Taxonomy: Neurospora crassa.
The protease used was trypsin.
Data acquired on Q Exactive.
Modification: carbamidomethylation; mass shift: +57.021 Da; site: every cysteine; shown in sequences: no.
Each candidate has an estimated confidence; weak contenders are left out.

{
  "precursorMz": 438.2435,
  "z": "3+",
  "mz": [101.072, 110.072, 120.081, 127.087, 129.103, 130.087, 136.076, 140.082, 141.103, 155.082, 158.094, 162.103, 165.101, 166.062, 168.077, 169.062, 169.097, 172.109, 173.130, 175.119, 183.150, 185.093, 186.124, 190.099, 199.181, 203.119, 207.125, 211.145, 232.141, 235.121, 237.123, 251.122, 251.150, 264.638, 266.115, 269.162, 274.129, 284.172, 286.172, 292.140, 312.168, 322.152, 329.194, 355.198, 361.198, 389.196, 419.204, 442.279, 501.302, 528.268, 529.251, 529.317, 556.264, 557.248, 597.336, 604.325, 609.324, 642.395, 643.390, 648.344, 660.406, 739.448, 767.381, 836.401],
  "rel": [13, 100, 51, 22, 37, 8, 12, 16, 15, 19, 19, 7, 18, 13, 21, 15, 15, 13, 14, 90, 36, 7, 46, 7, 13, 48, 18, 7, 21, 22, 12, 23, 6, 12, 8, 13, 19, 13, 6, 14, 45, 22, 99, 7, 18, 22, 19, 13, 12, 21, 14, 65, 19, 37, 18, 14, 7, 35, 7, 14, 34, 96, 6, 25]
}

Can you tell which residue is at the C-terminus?
R = arginine.

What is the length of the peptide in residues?
Peptide length = 13 residues.

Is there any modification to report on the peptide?
No reportable modification.

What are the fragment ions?
| m/z | ion |
|---|---|
| 175.119 | y1 |
| 232.141 | y2 |
| 329.194 | y3 |
| 165.101 | y3(2+) |
| 442.279 | y4 |
| 642.395 | y6 |
| 739.448 | y7 |
| 312.168 | y3-NH3 |
| 168.077 | b2-H2O |
| 169.062 | b2-NH3 |
| 266.115 | b3-NH3 |
| 322.152 | b4-H2O |
| 419.204 | b5-H2O |
| 556.264 | b6-H2O |
| 557.248 | b6-NH3 |
| 767.381 | b8-NH3 |
| 101.072 | a1 |
| 158.094 | a2 |
| 127.087 | int(GP-CO) |
| 155.082 | int(GP) |
| 183.150 | int(PL-CO) |
| 207.125 | int(PH-CO) |
| 211.145 | int(PL) |
| 235.121 | int(PH) |
| 292.140 | int(GPH) |
| 355.198 | int(SIPG) |
| 389.196 | int(PGPH) |
| 110.072 | immonium H |

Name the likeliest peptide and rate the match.
- QGPGPHPLSIPGR (0.99)